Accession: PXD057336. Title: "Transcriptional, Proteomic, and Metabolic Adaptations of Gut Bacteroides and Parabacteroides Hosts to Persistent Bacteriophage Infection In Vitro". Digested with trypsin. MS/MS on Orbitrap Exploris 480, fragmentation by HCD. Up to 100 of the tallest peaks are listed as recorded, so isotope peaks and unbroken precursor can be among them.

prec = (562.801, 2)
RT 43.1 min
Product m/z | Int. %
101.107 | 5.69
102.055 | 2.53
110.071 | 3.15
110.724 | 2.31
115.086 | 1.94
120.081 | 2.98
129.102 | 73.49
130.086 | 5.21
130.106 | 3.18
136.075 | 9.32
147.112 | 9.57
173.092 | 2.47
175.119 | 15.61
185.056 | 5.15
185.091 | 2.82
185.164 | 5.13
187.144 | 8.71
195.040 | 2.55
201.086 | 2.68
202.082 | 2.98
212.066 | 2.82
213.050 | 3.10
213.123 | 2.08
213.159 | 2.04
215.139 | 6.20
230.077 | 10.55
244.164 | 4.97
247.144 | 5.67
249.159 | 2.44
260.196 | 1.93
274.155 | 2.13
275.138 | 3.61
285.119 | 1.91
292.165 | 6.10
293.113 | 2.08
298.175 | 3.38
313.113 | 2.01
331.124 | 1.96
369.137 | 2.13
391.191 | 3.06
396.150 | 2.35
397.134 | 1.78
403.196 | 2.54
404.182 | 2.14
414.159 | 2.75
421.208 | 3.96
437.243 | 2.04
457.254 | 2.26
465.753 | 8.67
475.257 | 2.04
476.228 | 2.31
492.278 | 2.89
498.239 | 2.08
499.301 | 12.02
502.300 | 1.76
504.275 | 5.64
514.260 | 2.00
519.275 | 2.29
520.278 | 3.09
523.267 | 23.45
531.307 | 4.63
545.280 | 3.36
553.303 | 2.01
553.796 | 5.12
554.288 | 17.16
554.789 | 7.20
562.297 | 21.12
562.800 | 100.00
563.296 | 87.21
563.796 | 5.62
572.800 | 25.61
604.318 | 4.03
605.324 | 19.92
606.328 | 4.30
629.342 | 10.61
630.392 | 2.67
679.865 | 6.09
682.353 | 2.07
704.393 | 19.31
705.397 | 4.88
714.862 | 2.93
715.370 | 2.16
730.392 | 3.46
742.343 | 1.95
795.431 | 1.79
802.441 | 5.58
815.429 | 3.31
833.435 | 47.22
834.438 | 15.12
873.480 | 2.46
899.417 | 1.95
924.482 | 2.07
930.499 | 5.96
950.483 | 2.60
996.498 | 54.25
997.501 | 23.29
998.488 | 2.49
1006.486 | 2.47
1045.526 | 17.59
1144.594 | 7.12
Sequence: KYEVTLTDR - high
Monoisotopic mass: 1123.5873 Da
Share of listed intensity explained: 55%
Bonds covered: 7 of 8
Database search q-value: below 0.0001
Residues the ladder does not order: T7-D8
Peak identities: 562.800 = precursor 2+; 563.296 = precursor 2+ iso1; 996.498 = y8; 833.435 = y7; 997.501 = y8 iso1; 605.324 = y5; 704.393 = y6; 554.288 = precursor-NH3 2+; 175.119 = y1; 834.438 = y7 iso1; 136.075 = immonium Y; 554.789 = precursor-NH3 2+ iso1; 292.165 = b2; 101.107 = a1; 504.275 = y4; 563.796 = precursor 2+ iso2; 553.796 = precursor-H2O 2+; 705.397 = y6 iso1; 606.328 = y5 iso1; 421.208 = b3; 275.138 = b2-NH3; 815.429 = y7-H2O; 520.278 = b4; 391.191 = y3; 492.278 = a4; 950.483 = b8; 403.196 = b3-H2O; 102.055 = immonium E; 404.182 = b3-NH3; 274.155 = b2-H2O